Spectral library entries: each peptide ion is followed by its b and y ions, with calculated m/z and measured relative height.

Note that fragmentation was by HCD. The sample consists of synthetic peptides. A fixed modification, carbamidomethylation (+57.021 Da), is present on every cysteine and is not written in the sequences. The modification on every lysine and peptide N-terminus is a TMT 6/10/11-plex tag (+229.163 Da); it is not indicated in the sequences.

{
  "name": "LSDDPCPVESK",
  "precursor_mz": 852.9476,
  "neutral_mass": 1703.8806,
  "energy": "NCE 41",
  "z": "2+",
  "mzs": [343.254,376.276,430.286,463.308,545.313,592.350,660.340,691.419,757.393,788.472,917.424,948.502,1045.555,1113.545,1160.582,1242.587],
  "intensities": [260,230,140,360,500,210,999,40,30,390,110,60,240,20,30,20],
  "annotation": ["b1","y1","b2","y2","b3","y3","b4","y4","b5","y5","b6","y6","y7","b8","y8","b9"]
}

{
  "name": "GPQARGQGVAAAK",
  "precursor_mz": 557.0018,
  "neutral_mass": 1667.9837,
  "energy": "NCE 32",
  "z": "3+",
  "mzs": [287.192,370.224,376.276,398.735,447.313,462.764,491.275,512.303,518.350,540.809,576.328,583.340,589.387,611.846,647.365,688.456,691.907,745.477,930.557],
  "intensities": [260,639,330,180,460,110,110,180,599,360,330,110,999,220,340,90,519,160,290],
  "annotation": ["b1","b5++","y1","b6++","y2","b7++","b8++","b3","y3","b9++","b10++","b4","y4","b11++","b12++","y5","y12++","y6","y8"]
}

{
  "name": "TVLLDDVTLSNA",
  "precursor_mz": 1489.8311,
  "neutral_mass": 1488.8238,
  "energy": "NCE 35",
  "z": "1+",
  "mzs": [331.218,430.286,543.370,656.454,771.481,886.508,985.577,1086.624,1199.708],
  "intensities": [400,619,659,250,420,999,180,130,30],
  "annotation": ["b1","b2","b3","b4","b5","b6","b7","b8","b9"]
}

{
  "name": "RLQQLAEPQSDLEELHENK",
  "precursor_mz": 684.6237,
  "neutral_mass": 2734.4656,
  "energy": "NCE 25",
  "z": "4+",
  "mzs": [378.714,435.256,490.319,534.822,556.619,619.361,620.840,706.378,748.407,749.392,756.420,834.426,869.470,933.992,990.534],
  "intensities": [999,666,666,999,333,666,666,666,666,999,666,666,333,999,666],
  "annotation": ["y4++","y5++","y2","b7++","y12+++","y3","y8++","b16+++","b11++","b17+++","y4","y12++","b13++","b14++","b15++"]
}

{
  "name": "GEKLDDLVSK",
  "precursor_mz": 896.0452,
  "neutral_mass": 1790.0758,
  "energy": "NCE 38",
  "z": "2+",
  "mzs": [287.192,376.276,416.234,463.308,501.305,558.819,562.376,615.361,664.895,675.460,688.432,708.411,752.953,773.492,790.487,886.576,905.514,1001.603,1018.598,1116.630,1229.714,1328.783,1375.856,1415.815],
  "intensities": [110,599,300,919,160,500,280,140,90,759,170,20,40,340,440,190,160,559,150,999,200,170,30,60],
  "annotation": ["b1","y1","b2","y2","b5++","b6++","y3","b7++","b8++","y4","y8++","b9++","y9++","b3","y5","b4","y6","b5","y7","b6","b7","b8","y8","b9"]
}

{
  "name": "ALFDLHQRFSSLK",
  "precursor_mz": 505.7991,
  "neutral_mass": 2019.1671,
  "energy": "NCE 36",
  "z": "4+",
  "mzs": [301.207,376.276,404.235,411.242,414.291,448.936,453.257,463.768,482.268,483.800,489.360,511.279,536.302,547.830,561.360,576.392,605.848,616.359,663.424,672.901,676.387,679.383,722.899,730.415,766.415,789.471,803.949,810.492,860.491],
  "intensities": [130,390,40,430,270,130,10,20,30,90,130,20,10,749,140,100,20,539,60,110,999,10,20,90,40,160,40,50,10],
  "annotation": ["b1","y1","b8+++","y8+++","b2","y9+++","b9+++","b6++","b10+++","y6++","y2","b11+++","y11+++","y7++","b3","y3","b8++","y8++","y4","y9++","b4","b9++","b10++","y10++","b11++","b5","y11++","y5","y12++"]
}

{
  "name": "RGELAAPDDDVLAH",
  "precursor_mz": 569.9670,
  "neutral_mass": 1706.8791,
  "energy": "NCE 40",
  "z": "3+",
  "mzs": [156.077,227.114,286.671,340.198,343.213,378.732,386.271,414.250,462.777,520.290,572.335,577.804,635.317,684.852,685.419,741.393,756.457,784.347,827.494,1039.573,1154.600,1269.627],
  "intensities": [829,180,90,30,50,120,20,140,20,150,40,170,999,60,20,10,90,10,120,20,20,150],
  "annotation": ["y1","y2","b3++","y3","b4++","b5++","b1","b6++","b7++","b8++","b3","b9++","b10++","b11++","b4","b12++","b5","y7","b6","b8","b9","b10"]
}

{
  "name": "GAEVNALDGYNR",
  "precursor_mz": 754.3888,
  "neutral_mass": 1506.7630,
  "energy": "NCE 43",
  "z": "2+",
  "mzs": [175.119,287.192,289.162,358.229,452.225,487.271,509.247,586.340,624.274,700.383,737.358,771.420,808.395,884.504,922.438,999.531,1021.506,1056.552,1150.549,1221.586],
  "intensities": [330,180,50,180,20,480,999,180,40,290,20,170,30,30,30,70,30,30,10,10],
  "annotation": ["y1","b1","y2","b2","y3","b3","y4","b4","y5","b5","y6","b6","y7","b7","y8","b8","y9","b9","y10","y11"]
}

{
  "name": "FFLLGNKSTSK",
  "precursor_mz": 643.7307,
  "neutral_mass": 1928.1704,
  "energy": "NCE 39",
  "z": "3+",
  "mzs": [376.276,377.239,463.308,504.826,524.307,561.848,564.355,590.359,637.391,639.902,646.901,651.387,683.418,703.443,733.942,750.475,776.977,807.497,921.540,1122.688,1179.710],
  "intensities": [420,999,290,420,799,220,290,899,879,210,779,519,190,699,70,360,729,100,80,60,110],
  "annotation": ["y1","b1","y2","y5++","b2","y6++","y3","y7++","b3","b7++","y8++","y4","b8++","y9++","b9++","b4","y10++","b5","b6","y6","y7"]
}

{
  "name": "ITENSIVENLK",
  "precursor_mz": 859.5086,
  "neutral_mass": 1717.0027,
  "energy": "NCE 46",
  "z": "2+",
  "mzs": [343.254,376.276,444.302,489.360,573.345,603.403,687.387,688.385,732.445,774.419,831.514,887.504,944.598,986.572,1031.630,1115.615,1229.657],
  "intensities": [999,619,470,270,549,200,709,140,150,789,90,200,20,70,10,40,20],
  "annotation": ["b1","y1","b2","y2","b3","y3","b4","y10++","y4","b5","y5","b6","y6","b7","y7","b8","b9"]
}

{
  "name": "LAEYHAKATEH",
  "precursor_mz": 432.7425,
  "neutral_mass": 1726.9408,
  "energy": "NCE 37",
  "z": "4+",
  "mzs": [156.077,285.119,341.524,343.254,386.167,395.879,407.735,414.291,422.232,424.589,443.253,448.268,457.204,457.750,481.950,511.783,524.964,543.334,593.314,706.397,814.462,885.499],
  "intensities": [999,60,190,220,40,40,110,380,190,180,370,100,40,60,20,130,40,779,10,300,10,20],
  "annotation": ["y1","y2","y7+++","b1","y3","y8+++","y5++","b2","b5++","b7+++","y6++","b8+++","y4","b6++","b9+++","y7++","b10+++","b3","y8++","b4","y5","y6"]
}

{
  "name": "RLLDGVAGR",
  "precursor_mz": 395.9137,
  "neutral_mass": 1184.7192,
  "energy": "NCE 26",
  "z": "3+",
  "mzs": [175.119,193.639,201.627,232.140,250.181,303.178,306.723,364.237,392.748,402.246,442.282,459.267,477.800,506.311,574.294,687.378,800.462],
  "intensities": [80,60,10,40,20,240,30,999,70,50,110,579,140,150,120,20,10],
  "annotation": ["y1","b1++","y4++","y2","b2++","y3","b3++","b4++","b5++","y4","b6++","y5","b7++","b8++","y6","y7","y8"]
}

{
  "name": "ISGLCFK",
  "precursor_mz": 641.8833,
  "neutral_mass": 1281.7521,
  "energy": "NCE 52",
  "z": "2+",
  "mzs": [343.254,376.276,430.286,487.308,523.344,600.392,683.375,760.422,796.459,853.480,940.512],
  "intensities": [999,579,679,809,230,190,130,40,20,10,40],
  "annotation": ["b1","y1","b2","b3","y2","b4","y3","b5","y4","y5","y6"]
}